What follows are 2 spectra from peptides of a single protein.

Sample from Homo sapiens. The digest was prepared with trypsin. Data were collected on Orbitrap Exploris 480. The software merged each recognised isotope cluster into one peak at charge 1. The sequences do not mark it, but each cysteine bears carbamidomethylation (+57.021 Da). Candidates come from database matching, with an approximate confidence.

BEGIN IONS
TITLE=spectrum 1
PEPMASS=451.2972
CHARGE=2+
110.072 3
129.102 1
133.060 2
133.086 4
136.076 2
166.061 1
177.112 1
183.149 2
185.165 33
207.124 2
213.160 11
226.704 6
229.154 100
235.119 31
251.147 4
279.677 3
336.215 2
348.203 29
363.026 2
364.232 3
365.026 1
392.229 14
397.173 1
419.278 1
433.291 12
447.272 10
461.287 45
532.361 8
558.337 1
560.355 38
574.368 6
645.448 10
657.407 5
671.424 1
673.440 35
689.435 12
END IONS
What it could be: {"VLPHLIPL": "high"}
Fragment annotation:
  229.154 y2
  689.435 y6
  213.160 b2
  447.272 b4
  560.355 b5
  673.440 b6
  185.165 a2
  419.278 a4
  532.361 a5
  645.448 a6
  207.124 PH-CO internal
  235.119 PH internal
  348.203 LPH internal
  364.232 HLI internal
  461.287 LPHL internal
  558.337 PHLIP internal
  110.072 Imm-H

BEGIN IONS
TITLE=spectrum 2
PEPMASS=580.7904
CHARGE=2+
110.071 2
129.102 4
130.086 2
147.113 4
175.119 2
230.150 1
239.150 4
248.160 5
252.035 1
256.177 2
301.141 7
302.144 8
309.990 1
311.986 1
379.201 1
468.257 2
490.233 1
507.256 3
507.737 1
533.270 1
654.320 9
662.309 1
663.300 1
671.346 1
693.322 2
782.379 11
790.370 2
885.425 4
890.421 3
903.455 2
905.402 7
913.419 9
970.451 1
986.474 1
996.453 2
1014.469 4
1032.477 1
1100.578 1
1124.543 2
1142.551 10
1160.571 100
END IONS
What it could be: {"VRPDADQMTK": "very high"}
Fragment annotation:
  147.113 y1
  248.160 y2
  379.201 y3
  507.256 y4
  693.322 y6
  905.402 y8
  256.177 b2
  468.257 b4
  654.320 b6
  782.379 b7
  913.419 b8
  1014.469 b9
  507.737 b9(2+)
  129.102 y1-H2O
  130.086 y1-NH3
  230.150 y2-H2O
  490.233 y4-NH3
  239.150 b2-NH3
  996.453 b9-H2O
  885.425 a8
  986.474 a9
  1160.571 precursor

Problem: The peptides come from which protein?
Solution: SCY1-like protein 2 (SCYL2, Q6P3W7).

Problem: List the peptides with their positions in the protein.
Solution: VRPDADQMTK (314-323), VLPHLIPL (570-577).

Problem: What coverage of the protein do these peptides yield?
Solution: 18/929 residues (2%).